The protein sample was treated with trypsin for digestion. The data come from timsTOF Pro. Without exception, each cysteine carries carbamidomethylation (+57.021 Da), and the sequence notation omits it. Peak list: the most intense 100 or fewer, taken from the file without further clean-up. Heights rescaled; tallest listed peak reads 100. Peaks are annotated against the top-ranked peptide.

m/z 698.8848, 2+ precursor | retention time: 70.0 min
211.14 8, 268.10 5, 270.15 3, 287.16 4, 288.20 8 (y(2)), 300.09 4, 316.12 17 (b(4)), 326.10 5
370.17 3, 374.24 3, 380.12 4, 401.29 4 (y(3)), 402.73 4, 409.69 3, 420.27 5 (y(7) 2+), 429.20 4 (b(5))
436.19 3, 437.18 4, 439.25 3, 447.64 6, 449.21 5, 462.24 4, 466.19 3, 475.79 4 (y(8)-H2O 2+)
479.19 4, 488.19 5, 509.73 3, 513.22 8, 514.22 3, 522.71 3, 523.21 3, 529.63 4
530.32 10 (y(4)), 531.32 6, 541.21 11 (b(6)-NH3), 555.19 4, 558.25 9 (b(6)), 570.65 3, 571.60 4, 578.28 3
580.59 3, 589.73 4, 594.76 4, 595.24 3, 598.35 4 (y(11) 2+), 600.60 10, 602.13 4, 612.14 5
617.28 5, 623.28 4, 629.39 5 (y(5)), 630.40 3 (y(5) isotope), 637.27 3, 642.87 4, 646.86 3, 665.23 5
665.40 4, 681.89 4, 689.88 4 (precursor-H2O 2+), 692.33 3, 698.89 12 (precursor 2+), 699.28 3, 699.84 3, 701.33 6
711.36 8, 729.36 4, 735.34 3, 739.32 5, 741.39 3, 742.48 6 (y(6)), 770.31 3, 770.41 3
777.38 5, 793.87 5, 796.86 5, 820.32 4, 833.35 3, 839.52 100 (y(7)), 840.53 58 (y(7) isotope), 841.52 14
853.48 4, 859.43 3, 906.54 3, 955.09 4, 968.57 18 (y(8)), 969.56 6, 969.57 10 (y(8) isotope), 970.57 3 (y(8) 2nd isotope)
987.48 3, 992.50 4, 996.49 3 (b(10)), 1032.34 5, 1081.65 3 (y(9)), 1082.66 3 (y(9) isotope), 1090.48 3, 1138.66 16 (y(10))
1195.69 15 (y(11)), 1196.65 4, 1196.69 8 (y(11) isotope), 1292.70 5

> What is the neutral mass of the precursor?
The expression (m/z − 1.00728) × 2 evaluates to 1395.755 Da.

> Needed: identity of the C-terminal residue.
R = arginine.

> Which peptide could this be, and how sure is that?
NSGGLEPLVELLR (near certain)

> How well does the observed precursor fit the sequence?
Calculated m/z 698.8934 implies an error of -12.3 ppm.

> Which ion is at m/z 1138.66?
The peak at m/z 1138.66 is y(10): the last 10 residues (GLEPLVELLR), charge 1+.

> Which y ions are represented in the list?
y2, y3, y4, y5, y6, y7, y8, y9, y10 and y11.

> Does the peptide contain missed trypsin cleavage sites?
No, none.